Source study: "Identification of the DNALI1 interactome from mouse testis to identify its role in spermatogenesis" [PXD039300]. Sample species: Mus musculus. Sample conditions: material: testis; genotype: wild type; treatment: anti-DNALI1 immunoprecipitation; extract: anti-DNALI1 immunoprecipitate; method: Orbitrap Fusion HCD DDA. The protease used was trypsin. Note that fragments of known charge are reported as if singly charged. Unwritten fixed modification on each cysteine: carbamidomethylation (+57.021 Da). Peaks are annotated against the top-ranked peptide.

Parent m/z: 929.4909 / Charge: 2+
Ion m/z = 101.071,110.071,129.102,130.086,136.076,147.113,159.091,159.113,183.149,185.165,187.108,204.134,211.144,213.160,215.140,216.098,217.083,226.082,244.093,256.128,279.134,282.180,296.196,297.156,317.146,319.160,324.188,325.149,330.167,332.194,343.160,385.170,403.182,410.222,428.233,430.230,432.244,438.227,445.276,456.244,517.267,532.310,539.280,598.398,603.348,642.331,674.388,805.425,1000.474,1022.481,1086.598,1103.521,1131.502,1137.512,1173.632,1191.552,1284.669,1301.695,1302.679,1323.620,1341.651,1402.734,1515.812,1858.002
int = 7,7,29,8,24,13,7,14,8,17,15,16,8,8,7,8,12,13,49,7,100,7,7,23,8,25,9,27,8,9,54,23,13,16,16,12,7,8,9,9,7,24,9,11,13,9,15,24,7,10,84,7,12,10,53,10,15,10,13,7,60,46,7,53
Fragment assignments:
  1086.598 y11
  343.160 b3
  1173.632 y12
  244.093 b2
  1402.734 y14
  129.102 y1-H2O
  325.149 b3-H2O
  532.310 y5
  805.425 y8
  185.165 VL-CO internal
  674.388 y7
  1284.669 y13-NH3
  147.113 y1
  603.348 y6
  226.082 b2-H2O
  430.230 LTQS internal
  1301.695 y13
  539.280 b5-H2O
  456.244 b4
  332.194 y3
  445.276 y4
  216.098 a2
  213.160 VL internal
  130.086 y1-NH3
  317.146 TQS internal
  215.140 LT internal
  256.128 SPA internal
  282.180 PAI internal
  101.071 Imm-Q
  1515.812 y15
Suggested sequence: ENVLTQSPAIMAASLGQK, probability 98%
Modifications: none; Molecular formula: C79H136N22O27S; Theoretical neutral mass: 1856.9666 Da; Precursor error: +0.3 ppm; Explained intensity: 51%; Cleavages seen: 13 of 17; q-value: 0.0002; Measured neutral mass: 1856.967 Da